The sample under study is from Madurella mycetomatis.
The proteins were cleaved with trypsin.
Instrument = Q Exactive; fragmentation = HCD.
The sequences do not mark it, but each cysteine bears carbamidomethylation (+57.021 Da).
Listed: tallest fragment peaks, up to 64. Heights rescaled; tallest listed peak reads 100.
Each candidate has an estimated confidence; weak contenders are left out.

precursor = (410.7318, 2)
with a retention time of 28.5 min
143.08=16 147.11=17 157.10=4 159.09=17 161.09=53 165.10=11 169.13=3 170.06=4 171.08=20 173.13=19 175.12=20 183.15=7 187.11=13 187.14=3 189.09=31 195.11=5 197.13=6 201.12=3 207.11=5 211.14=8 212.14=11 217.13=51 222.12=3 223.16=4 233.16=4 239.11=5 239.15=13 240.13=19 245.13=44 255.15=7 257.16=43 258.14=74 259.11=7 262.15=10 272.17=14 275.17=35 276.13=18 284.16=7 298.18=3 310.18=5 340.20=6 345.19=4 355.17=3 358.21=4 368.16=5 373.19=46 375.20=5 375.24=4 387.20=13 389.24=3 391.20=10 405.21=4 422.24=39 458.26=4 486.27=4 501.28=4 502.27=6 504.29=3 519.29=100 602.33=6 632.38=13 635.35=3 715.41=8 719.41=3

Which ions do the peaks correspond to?
147.11 y(1) | 161.09 a(2) | 171.08 b(2)-H2O | 173.13 SL-CO internal | 183.15 LP-CO internal | 189.09 b(2) | 201.12 SL internal | 211.14 LP internal | 217.13 PF-CO internal | 245.13 PF internal | 257.16 y(2)-H2O | 258.14 y(2)-NH3 | 275.17 y(2) | 276.13 FQ internal | 284.16 b(3)-H2O | 298.18 SLP internal | 358.21 LPF internal | 373.19 PFQ internal | 405.21 y(3)-NH3 | 422.24 y(3) | 501.28 y(4)-H2O | 502.27 y(4)-NH3 | 519.29 y(4) | 632.38 y(5) | 719.41 y(6)

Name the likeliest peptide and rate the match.
1. TSLPFQK | high, 99%

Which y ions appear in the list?
y1, y2, y3, y4, y5 and y6.

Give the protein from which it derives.
Nuclear transport factor 2 (MMYC01_207688, A0A175VX50), residues 54 to 60.

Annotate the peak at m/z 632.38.
The peak at m/z 632.38 is the ion y(5), which here means the last 5 residues (LPFQK), charge 1+.